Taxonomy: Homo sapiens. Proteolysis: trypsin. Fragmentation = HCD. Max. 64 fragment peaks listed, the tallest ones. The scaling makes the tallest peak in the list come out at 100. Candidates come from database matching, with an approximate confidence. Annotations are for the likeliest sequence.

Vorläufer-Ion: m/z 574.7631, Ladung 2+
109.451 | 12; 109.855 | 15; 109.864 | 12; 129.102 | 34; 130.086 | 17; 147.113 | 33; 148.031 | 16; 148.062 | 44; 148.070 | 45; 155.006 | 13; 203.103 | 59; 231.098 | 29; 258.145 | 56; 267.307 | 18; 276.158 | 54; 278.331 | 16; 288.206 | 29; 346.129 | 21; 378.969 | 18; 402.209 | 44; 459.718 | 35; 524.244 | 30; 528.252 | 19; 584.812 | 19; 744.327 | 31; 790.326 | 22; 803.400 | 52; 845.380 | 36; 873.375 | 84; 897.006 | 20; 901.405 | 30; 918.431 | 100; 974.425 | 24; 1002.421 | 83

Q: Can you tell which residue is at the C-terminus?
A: That is lysine (K).

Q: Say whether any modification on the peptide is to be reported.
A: Nope.

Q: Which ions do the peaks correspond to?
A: 147.113 (y1 +K), 276.158 (y2 +E), 803.400 (y6), 402.209 (y6++), 918.431 (y7 +D), 459.718 (y7++), 524.244 (y8++ +E), 231.098 (b2 +TE), 346.129 (b3 +D), 744.327 (b6 +QRN), 873.375 (b7 +E), 1002.421 (b8 +E), 129.102 (y1-H2O), 130.086 (y1-NH3), 258.145 (y2-H2O), 901.405 (y7-NH3), 203.103 (a2), 845.380 (a7), 974.425 (a8), 528.252 (internal QRNE)

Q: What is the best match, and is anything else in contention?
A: TEDQRNEEK
Probability correct: 99%

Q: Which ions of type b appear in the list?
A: b2, b3, b6, b7 and b8.

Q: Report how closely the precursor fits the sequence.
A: theoretical_mz=574.7625; error=+1.0 ppm.